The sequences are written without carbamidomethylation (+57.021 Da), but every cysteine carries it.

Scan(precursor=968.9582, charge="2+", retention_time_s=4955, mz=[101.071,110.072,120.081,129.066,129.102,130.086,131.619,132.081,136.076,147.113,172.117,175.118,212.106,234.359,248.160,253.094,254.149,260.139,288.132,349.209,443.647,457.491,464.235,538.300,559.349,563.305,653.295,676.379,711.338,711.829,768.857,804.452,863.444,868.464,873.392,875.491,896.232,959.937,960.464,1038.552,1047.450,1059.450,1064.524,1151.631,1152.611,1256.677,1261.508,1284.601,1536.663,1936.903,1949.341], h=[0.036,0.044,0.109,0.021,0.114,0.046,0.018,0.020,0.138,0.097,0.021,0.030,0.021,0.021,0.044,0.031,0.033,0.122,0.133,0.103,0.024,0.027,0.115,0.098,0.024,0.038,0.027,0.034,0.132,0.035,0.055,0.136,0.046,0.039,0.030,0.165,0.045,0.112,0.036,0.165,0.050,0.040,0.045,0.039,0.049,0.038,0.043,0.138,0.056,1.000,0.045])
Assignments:
147.113  y1 +K
248.160  y2 +T
349.209  y3 +T
464.235  y4 +D
563.305  y5 +V
676.379  y6 +L
1064.524  y9 +WSD
1284.601  y11 +GY
711.338  y12^2+ +H
768.857  y13^2+ +D
288.132  b2 +TW
653.295  b5 +LDH
873.392  b7 +GY
1059.450  b8 +W
1261.508  b10 +SD
129.102  y1-H2O
130.086  y1-NH3
260.139  a2
959.937  precursor-H2O^2+
1936.903  precursor
110.072  immonium H
136.076  immonium Y
Call: TWLDHGYWSDLVDTTK [almost certain]
Modifications: none | Formula: C89H125N21O28 | Calculated mass: 1935.9003 Da | Mass error: +0.8 ppm | Explained intensity: 64% | Bonds covered: 12 of 15 | Species: Drosophila melanogaster | Precursor neutral mass: 1935.902 Da | Residues whose order the peaks leave open: T1-W2, G6-Y7, S9-D10

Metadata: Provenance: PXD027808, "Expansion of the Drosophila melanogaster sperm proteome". The sample analysed here came from Drosophila melanogaster. Experimental condition: strain: w1118; material: sperm from seminal vesicles; time: 7 days old; medium: cornmeal medium. Peptides were generated by digestion with trypsin. Instrument: Q Exactive.